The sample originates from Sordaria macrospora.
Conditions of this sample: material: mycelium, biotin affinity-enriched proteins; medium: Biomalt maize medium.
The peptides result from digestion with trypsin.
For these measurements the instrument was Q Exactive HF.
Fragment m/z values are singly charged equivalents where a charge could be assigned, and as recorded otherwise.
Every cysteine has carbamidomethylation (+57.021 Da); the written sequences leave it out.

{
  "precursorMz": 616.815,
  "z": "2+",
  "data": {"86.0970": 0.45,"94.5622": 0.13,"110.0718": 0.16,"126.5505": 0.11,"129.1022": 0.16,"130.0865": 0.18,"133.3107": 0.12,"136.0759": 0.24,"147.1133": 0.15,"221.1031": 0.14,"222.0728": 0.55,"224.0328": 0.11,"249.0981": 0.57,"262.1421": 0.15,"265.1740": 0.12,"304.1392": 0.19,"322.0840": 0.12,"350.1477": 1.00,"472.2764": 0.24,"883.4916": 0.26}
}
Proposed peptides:
1) (-17.03)-QHTPVTNPLDK, very high, 99%
Chemical formula: C54H85N15O18 | Monoisotopic mass: 1231.6197 Da | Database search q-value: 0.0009 | From protein: Catalase-peroxidase (katG, A0A8S8ZXI8) | Protein positions: 33-43 | Taxon: Sordaria macrospora | Order not fixed by the main ion series: Q1-H2, P4-N7, P8-L9
Peaks accounted for: immonium L/I at 86.10, immonium H at 110.07, y1-H2O at 129.10, y1-NH3 at 130.09, y1 at 147.11, a2 at 221.10, b2 at 249.10, y2 at 262.14, b3 at 350.15, y4 at 472.28, y8 at 883.49